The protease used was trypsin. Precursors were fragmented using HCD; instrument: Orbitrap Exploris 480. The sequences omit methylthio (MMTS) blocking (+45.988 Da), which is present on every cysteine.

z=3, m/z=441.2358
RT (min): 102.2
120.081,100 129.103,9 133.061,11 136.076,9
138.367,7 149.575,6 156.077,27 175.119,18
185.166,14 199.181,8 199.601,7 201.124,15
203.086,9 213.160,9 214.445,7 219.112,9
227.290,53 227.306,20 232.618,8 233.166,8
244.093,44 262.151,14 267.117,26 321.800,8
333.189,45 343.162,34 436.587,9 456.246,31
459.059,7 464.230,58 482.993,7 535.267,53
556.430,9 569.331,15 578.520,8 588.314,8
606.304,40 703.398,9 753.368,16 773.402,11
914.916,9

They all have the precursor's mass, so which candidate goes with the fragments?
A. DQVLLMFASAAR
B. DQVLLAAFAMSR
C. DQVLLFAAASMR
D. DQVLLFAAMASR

D
Series b and y, matched ions: 6 for A, 9 for B, 10 for C and 12 for D.

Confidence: very strong, 99%
Peak annotations: 120.08 -> imm(F) | 464.23 -> y4 | 535.27 -> y5 | 333.19 -> y3 | 244.09 -> b2 | 606.30 -> y6 | 343.16 -> b3 | 456.25 -> b4 | 175.12 -> y1 | 753.37 -> y7 | 569.33 -> b5 | 185.17 -> internal VL-CO | 262.15 -> y2 | 213.16 -> internal VL | 203.09 -> internal AM | 219.11 -> internal FA | 232.62 -> y4++